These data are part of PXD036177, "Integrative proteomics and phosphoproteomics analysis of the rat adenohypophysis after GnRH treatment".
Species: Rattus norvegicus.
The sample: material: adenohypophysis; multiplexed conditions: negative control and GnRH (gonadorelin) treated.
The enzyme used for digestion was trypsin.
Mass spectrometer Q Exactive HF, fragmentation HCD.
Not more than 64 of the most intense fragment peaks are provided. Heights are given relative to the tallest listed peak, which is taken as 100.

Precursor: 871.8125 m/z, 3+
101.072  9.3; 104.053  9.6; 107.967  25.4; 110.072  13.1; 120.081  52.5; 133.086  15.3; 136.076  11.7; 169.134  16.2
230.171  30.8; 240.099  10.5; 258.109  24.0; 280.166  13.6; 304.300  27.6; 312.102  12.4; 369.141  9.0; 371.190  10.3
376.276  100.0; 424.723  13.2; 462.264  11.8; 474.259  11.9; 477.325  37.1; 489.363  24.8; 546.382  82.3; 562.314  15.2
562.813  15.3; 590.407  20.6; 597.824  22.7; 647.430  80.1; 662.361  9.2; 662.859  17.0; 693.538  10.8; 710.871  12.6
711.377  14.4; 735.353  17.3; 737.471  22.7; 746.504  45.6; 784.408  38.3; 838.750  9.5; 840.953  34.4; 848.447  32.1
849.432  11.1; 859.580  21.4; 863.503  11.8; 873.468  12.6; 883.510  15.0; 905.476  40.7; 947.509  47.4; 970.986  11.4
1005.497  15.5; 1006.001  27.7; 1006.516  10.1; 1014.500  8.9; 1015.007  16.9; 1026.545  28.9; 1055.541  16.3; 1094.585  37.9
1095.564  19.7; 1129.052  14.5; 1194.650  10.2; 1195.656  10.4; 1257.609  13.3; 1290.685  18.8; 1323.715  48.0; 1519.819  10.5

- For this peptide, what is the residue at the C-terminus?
  The residue is lysine (K).

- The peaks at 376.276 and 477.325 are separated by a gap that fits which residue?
  The two peaks differ by 101.049; this matches threonine (T), residue mass 101.048.

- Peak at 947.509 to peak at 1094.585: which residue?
  Difference 147.076, in line with phenylalanine (F) (residue mass 147.068).

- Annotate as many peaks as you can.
  376.276: y1+; 477.325: y2+; 590.407: y3+; 737.471: y4+; 1026.545: y6+; 1323.715: y9+; 662.361: y9++; 1519.819: y11+; 735.353: b4+; 848.447: b5+; 947.509: b6+; 1094.585: b7+; 1290.685: b9+; 883.510: b6-CH4SO+; 371.190: int(EQI); 101.072: imm(Q); 104.053: imm(M); 120.081: imm(F); 230.171: intact tag

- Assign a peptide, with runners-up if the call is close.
  [+229.1629]-TM[+15.9949]EQIVFPVPSIC[+57.0215]EFLTK[+229.1629]
Posterior probability: 0.99
Probable co-eluting peptide: [+229.1629]-QFAPIHAEAPEFIEMSVEQEILVTGIK[+229.1629]/4 at m/z 871.98, with 489.363: y2+; 546.382: y3+; 647.430: y4+; 859.580: y6+; 1194.650: b9+